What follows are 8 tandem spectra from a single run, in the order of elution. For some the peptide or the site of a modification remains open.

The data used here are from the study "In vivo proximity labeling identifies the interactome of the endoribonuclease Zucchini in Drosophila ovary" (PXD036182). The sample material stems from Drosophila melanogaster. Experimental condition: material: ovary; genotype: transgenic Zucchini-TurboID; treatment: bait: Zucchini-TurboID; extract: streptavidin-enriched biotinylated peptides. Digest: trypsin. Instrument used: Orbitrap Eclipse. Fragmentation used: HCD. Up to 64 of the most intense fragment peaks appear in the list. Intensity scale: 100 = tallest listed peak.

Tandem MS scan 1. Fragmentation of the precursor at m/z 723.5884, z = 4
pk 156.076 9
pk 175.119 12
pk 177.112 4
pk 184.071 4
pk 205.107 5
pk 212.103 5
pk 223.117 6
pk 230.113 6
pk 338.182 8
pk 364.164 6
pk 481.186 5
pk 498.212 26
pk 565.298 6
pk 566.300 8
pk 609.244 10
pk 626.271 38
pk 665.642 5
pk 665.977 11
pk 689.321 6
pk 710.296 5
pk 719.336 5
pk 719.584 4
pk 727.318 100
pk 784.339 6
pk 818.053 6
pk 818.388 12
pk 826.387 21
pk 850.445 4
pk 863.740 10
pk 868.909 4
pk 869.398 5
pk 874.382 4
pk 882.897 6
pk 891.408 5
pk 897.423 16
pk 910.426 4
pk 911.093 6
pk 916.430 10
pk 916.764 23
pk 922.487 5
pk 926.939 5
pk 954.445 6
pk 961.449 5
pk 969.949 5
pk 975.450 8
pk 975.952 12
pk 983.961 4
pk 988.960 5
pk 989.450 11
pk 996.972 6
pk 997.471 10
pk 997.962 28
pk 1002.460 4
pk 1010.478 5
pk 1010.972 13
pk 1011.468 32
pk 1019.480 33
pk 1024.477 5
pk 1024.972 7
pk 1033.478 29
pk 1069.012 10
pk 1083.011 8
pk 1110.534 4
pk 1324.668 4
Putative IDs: {"[Carbamidomethyl]-SGTHNMYREYRDLTVGGAVTQC[Carbamidomethyl]YR": 0.70}
Interpreted peaks:
175.119 → y1
338.182 → y2
498.212 → y3
626.271 → y4
727.318 → y5
364.164 → y5²⁺
826.387 → y6
897.423 → y7
954.445 → y8
1011.468 → y9
1110.534 → y10
1324.668 → y12
818.053 → y20³⁺
863.740 → y21³⁺
916.430 → y23³⁺
784.339 → b12²⁺
891.408 → b14²⁺
997.962 → b17²⁺
665.642 → b17³⁺
1033.478 → b18²⁺
689.321 → b18³⁺
1083.011 → b19²⁺
481.186 → y3-NH3
609.244 → y4-NH3
710.296 → y5-NH3
184.071 → b2-H2O
882.897 → b14-NH3²⁺
988.960 → b17-H2O²⁺
989.450 → b17-NH3²⁺
1024.477 → b18-H2O²⁺
1024.972 → b18-NH3²⁺
719.336 → precursor-NH3⁴⁺
212.103 → TQ-H2O internal
230.113 → TQ internal
719.584 → precursor-NH3⁴⁺ iso1
818.388 → y20³⁺ iso1
916.764 → y23³⁺ iso1

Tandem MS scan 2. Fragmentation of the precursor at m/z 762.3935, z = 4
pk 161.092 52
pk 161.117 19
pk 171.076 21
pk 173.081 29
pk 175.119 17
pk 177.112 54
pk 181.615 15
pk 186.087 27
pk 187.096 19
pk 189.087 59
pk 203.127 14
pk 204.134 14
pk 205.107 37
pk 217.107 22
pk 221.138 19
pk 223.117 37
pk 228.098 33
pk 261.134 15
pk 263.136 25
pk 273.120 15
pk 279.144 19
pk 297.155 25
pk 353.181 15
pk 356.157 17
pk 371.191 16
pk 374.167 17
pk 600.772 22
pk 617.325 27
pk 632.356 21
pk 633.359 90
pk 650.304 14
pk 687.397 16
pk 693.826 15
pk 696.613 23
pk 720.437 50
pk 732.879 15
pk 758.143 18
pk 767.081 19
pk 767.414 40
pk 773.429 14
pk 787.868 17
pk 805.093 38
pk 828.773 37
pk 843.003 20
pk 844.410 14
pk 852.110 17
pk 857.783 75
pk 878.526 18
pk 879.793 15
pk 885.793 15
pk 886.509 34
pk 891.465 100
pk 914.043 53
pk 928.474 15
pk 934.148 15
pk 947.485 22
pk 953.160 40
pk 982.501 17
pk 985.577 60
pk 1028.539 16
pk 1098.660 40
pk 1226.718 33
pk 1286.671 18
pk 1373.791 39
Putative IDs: {"TSGQTSANSNSSRSHAVFQIVLRPQGSTK picked at isotope +1": 0.98}
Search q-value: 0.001; Protein: Kinesin-like protein Klp10A (Klp10A, Q960Z0); Residues: 477-505; Organism: Drosophila melanogaster
Interpreted peaks:
617.325 → y6
773.429 → y7
886.509 → y8
985.577 → y9
1098.660 → y10
1226.718 → y11
1373.791 → y12
687.397 → y12²⁺
767.081 → y21³⁺
805.093 → y22³⁺
828.773 → y23³⁺
857.783 → y24³⁺
891.465 → y25³⁺
934.148 → y26³⁺
953.160 → y27³⁺
189.087 → b2
374.167 → b4
171.076 → b2-H2O
228.098 → b3-H2O
356.157 → b4-H2O
161.092 → a2
186.087 → GQ internal
273.120 → SGQ internal
767.414 → y21³⁺ iso1

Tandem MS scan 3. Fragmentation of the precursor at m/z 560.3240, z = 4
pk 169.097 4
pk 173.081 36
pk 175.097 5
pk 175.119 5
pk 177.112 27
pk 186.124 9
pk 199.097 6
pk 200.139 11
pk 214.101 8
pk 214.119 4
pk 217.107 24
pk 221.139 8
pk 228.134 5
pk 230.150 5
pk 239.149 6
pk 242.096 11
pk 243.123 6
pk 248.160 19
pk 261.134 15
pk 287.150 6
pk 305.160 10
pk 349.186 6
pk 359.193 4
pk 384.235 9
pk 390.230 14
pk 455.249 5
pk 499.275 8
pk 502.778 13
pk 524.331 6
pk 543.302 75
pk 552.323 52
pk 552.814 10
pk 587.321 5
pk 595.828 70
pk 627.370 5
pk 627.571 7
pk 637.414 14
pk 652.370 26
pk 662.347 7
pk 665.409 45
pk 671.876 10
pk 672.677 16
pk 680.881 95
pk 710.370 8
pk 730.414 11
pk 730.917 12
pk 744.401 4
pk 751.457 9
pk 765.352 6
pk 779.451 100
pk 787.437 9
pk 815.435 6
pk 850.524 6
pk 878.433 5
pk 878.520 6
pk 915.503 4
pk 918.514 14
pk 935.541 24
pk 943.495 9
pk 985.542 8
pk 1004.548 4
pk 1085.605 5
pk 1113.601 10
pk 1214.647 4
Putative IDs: {"[Carbamidomethyl]-GIRPAINVGLSVSRVGSAAQTK": 0.70}
Interpreted peaks:
248.160 → y2
662.347 → y7
1004.548 → y10
502.778 → y10²⁺
595.828 → y12²⁺
652.370 → y13²⁺
680.881 → y14²⁺
730.414 → y15²⁺
787.437 → y16²⁺
228.134 → b2
384.235 → b3
552.323 → b5
665.409 → b6
779.451 → b7
390.230 → b7²⁺
878.520 → b8
935.541 → b9
230.150 → y2-H2O
359.193 → y3-NH3
1085.605 → y11-H2O
543.302 → y11-H2O²⁺
671.876 → y14-H2O²⁺
918.514 → b9-NH3
730.917 → b14-NH3²⁺
200.139 → a2
524.331 → a5
637.414 → a6
751.457 → a7
850.524 → a8
169.097 → PA internal
186.124 → NV-CO internal
214.119 → NV internal

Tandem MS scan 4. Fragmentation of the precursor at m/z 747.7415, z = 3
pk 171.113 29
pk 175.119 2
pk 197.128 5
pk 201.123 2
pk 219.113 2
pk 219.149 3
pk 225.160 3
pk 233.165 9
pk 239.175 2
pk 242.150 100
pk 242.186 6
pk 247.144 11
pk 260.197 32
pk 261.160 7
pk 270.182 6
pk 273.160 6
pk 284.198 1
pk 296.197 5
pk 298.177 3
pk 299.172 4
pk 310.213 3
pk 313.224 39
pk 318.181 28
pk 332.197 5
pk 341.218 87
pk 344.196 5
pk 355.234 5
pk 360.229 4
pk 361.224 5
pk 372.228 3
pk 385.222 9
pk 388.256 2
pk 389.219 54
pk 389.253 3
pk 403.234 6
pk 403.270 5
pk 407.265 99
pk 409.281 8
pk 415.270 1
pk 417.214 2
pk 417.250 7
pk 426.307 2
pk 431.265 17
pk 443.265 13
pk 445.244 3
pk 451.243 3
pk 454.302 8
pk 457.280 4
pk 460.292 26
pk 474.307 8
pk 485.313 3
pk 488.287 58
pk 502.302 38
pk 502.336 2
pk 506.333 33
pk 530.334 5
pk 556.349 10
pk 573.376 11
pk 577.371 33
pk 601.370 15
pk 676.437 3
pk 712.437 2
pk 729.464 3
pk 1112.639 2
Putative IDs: unassigned

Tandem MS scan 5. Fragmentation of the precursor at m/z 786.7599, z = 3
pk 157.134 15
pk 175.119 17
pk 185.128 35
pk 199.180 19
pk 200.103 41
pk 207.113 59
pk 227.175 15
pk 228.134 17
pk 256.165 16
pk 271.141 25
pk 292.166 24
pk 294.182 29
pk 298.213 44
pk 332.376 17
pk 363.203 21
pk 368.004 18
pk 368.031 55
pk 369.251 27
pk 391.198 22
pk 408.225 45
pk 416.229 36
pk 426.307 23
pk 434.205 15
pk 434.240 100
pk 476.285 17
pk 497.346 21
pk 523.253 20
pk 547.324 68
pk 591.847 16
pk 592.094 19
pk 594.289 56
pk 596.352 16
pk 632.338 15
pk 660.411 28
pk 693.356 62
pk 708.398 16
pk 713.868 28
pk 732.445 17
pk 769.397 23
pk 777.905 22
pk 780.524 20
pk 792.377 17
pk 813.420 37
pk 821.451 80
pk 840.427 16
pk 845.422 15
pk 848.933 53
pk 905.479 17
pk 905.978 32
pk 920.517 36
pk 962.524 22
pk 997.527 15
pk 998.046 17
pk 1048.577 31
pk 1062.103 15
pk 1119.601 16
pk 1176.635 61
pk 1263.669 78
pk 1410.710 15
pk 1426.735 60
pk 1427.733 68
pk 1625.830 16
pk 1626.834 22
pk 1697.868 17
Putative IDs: {"AYKALIAAQYSGAQVKVADNFK picked at isotope +2": 0.99}
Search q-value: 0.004; Protein: Elongation factor 1-gamma (eEF1gamma, Q9NJH0); Residues: 15-36; Organism: Drosophila melanogaster
Interpreted peaks:
294.182 → y2
408.225 → y3
523.253 → y4
594.289 → y5
693.356 → y6
821.451 → y7
920.517 → y8
1048.577 → y9
1176.635 → y11
1263.669 → y12
632.338 → y12²⁺
1426.735 → y13
713.868 → y13²⁺
777.905 → y14²⁺
1625.830 → y15
813.420 → y15²⁺
848.933 → y16²⁺
905.479 → y17²⁺
997.527 → y19²⁺
363.203 → b3
434.240 → b4
547.324 → b5
660.411 → b6
391.198 → y3-NH3
840.427 → y16-NH3²⁺
416.229 → b4-H2O
207.113 → a2
157.134 → AL-CO internal
185.128 → AL internal
199.180 → LI-CO internal
200.103 → AQ internal
227.175 → LI internal
228.134 → QV internal
256.165 → IAA internal
271.141 → AAQ internal
292.166 → YK internal
298.213 → ALI internal
369.251 → ALIA internal
426.307 → KALI internal
434.205 → AAQY internal
476.285 → YKAL internal
905.978 → y17²⁺ iso1
1427.733 → y13 iso1
1626.834 → y15 iso1

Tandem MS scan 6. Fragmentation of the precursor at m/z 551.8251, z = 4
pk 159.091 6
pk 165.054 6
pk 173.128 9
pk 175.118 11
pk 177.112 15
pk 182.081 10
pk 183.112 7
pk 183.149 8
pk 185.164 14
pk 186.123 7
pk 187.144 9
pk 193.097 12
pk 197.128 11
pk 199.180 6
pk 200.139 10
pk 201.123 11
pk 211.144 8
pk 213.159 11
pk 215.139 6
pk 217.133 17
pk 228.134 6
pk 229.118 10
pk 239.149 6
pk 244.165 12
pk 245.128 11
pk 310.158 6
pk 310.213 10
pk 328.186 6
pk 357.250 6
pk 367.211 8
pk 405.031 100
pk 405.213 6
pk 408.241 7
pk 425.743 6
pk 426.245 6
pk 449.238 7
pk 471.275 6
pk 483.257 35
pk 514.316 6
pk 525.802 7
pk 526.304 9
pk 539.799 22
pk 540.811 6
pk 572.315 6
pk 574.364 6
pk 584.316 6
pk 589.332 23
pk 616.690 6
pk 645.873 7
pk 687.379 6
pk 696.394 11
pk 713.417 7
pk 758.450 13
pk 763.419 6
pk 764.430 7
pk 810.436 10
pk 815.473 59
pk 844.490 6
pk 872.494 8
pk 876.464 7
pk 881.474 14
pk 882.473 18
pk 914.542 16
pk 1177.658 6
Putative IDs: {"LDK[Carbamidomethyl]SVIHDIVLVGGSTRIPK": 0.45, "[Carbamidomethyl]-LDKSVIHDIVLVGGSTRIPK": 0.10}
The doubt is over which residue is modified.
Interpreted peaks, assuming the first:
244.165 → y2
357.250 → y3
758.450 → y7
815.473 → y8
408.241 → y8²⁺
914.542 → y9
514.316 → y10²⁺
229.118 → b2
713.417 → b6
425.743 → b7²⁺
483.257 → b8²⁺
539.799 → b9²⁺
1177.658 → b10
589.332 → b10²⁺
645.873 → b11²⁺
696.394 → b6-NH3
201.123 → a2
328.186 → DIV internal
426.245 → b7²⁺ iso1

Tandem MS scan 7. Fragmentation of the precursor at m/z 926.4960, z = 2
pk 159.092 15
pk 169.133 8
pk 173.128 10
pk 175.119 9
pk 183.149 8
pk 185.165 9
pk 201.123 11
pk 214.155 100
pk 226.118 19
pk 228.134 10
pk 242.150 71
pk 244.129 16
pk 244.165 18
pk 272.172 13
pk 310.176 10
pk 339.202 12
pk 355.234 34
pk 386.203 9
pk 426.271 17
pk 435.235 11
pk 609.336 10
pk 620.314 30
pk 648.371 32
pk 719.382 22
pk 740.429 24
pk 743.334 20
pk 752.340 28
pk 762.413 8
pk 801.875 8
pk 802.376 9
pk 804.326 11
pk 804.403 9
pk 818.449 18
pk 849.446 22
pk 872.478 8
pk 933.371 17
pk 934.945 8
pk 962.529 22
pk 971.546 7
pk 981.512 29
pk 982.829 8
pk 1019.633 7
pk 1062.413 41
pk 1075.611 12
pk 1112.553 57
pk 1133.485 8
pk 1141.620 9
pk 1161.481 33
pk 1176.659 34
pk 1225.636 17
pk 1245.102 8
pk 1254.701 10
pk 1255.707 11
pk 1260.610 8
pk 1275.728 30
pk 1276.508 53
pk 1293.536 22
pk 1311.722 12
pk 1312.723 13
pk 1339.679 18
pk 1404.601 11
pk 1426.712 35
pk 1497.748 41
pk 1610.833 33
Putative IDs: {"[Carbamidomethyl]-AIIASNIMYVVGQYPR": 0.70}
Interpreted peaks:
175.119 → y1
272.172 → y2
435.235 → y3
620.314 → y5
719.382 → y6
818.449 → y7
981.512 → y8
1112.553 → y9
1225.636 → y10
1339.679 → y11
1426.712 → y12
1497.748 → y13
1610.833 → y14
242.150 → b2
355.234 → b3
426.271 → b4
740.429 → b7
609.336 → b6-H2O
214.155 → a2
228.134 → NI internal
386.203 → IASN internal

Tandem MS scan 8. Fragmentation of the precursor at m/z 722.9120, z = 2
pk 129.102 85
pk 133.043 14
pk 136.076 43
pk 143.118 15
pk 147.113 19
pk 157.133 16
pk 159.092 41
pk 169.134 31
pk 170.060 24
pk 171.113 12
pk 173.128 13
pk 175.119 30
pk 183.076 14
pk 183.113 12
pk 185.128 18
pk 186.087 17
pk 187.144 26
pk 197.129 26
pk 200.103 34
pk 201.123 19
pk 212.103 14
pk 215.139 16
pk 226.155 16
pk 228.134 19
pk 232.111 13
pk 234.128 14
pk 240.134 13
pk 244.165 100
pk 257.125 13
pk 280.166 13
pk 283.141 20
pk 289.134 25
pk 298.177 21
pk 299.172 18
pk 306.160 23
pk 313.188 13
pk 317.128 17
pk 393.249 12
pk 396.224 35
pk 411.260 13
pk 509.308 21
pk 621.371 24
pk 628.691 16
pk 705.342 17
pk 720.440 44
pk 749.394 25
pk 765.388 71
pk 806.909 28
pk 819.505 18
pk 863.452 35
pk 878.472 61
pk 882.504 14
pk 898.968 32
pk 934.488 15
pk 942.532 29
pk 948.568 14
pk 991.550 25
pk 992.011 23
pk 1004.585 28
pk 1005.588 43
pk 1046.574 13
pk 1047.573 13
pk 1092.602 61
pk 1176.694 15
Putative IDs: {"GVPVTLIGEAVFSR": 0.85}
Mass error: +0.6 ppm; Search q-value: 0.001; Protein: 6-phosphogluconate dehydrogenase, decarboxylating (Pgd, P41572); Residues: 273-286; Organism: Drosophila melanogaster
Interpreted peaks:
175.119 → y1
765.388 → y7
878.472 → y8
991.550 → y9
1092.602 → y10
129.102 → a2
226.155 → a3
280.166 → PVT-H2O internal
298.177 → PVT internal
411.260 → PVTL internal